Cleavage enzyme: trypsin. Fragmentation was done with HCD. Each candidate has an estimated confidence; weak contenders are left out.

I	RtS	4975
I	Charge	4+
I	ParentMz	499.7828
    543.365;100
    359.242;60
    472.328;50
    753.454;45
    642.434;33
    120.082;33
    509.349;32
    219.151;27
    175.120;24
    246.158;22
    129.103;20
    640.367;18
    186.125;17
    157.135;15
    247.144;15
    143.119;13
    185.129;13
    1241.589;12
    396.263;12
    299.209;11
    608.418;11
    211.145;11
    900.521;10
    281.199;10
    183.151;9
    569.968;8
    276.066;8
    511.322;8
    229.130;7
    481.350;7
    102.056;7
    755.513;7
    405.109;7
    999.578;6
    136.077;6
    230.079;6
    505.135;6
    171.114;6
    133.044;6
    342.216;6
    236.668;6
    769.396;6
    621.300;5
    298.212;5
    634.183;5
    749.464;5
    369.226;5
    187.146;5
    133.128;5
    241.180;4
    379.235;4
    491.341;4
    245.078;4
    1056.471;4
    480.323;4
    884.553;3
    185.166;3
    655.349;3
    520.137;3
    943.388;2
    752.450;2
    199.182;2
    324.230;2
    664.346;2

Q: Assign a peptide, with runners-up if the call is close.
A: GKLPIVNDC(cam)DELVAIIAR
Match confidence: confident

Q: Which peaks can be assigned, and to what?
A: Imm-E at 102.06, Imm-C(cam) at 133.04, int(VA-CO) at 143.12, int(AI-CO) at 157.14, int(VA) at 171.11, y1+ at 175.12, int(LP-CO) at 183.15, int(AI) at 185.13, b2+ at 186.13, int(LP) at 211.15, y2-NH3+ at 229.13, int(ND) at 230.08, y4++ at 236.67, int(DE) at 245.08, y2+ at 246.16, int(DC(cam)) at 276.07, b3-H2O+ at 281.20, int(AII) at 298.21, b3+ at 299.21, int(LPI) at 324.23, y3-NH3+ at 342.22, y3+ at 359.24, b4-NH3+ at 379.24, b4+ at 396.26, int(C(cam)DE) at 405.11, y4+ at 472.33, a5+ at 481.35, b5-H2O+ at 491.34, int(NDC(cam)D) at 505.14, b5+ at 509.35, int(DC(cam)DE) at 520.14, y5+ at 543.37, b6+ at 608.42, b11++ at 621.30, y6+ at 642.43, y7+ at 755.51, b11+ at 1241.59

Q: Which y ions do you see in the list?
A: y1, y2, y3, y4, y5, y6 and y7.